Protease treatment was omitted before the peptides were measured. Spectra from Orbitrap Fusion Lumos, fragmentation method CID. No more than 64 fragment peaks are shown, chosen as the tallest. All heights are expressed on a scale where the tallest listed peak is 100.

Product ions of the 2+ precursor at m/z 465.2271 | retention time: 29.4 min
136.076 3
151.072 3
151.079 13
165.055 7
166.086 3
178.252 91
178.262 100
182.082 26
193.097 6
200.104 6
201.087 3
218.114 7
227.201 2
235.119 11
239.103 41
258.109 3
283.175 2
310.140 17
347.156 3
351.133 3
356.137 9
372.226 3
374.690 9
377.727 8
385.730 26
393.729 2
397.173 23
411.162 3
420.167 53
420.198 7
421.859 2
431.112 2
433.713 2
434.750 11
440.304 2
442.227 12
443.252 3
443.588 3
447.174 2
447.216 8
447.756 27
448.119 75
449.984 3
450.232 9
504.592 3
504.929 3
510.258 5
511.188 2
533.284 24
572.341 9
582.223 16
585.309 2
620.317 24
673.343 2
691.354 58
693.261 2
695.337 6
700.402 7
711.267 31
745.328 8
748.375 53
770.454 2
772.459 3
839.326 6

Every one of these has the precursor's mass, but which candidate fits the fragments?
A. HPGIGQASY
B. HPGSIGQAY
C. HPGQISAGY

Option: C; peptide: HPGQISAGY.

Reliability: almost certain, 99%
Peaks accounted for: {"136.076": "Imm-Y", "182.082": "y1", "235.119": "b2", "239.103": "y2", "310.140": "y3", "374.690": "b8(2+)", "397.173": "y4", "420.198": "b4", "510.258": "y5", "533.284": "b5", "620.317": "b6", "673.343": "b7-H2O", "691.354": "b7", "695.337": "y7", "748.375": "b8"}